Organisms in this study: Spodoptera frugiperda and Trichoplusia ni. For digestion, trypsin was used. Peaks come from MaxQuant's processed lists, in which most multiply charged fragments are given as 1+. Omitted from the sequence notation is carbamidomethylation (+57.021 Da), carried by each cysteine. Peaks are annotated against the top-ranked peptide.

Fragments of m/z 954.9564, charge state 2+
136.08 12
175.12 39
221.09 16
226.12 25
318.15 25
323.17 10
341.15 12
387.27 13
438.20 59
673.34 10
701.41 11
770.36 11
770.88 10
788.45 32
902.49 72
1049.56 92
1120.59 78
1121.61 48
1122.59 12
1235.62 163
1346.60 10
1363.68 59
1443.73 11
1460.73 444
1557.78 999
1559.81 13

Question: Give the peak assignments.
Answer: 1557.78 (y13) | 1460.73 (y12) | 1235.62 (y10) | 1049.56 (y8) | 1120.59 (y9) | 902.49 (y7) | 438.20 (internal PPQD) | 1363.68 (y11) | 175.12 (y1) | 788.45 (y6) | 226.12 (internal PQ) | 221.09 (b2) | 387.27 (y3) | 341.15 (internal PQD) | 136.08 (immonium Y) | 701.41 (y5) | 323.17 (internal PPQ) | 770.88 (y13-NH3(2+)) | 673.34 (y11-H2O(2+))

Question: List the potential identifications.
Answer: YGMPPQDAFNSQWLVR
Confidence: high

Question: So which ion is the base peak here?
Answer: The peak at m/z 1557.78 comes from y13, that is, the last 13 residues (PPQDAFNSQWLVR), charge 1+.

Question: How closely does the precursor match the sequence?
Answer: Error in ppm: -0.3 (calculated m/z 954.9567).

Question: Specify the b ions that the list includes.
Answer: b2.

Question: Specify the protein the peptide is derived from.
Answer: Chromodomain-helicase-DNA-binding protein Mi-2 homolog isoform X1 (LOC118266664, A0A2H1WZF7, Spodoptera frugiperda), residues 1432 to 1447 (shared; other genes: 1).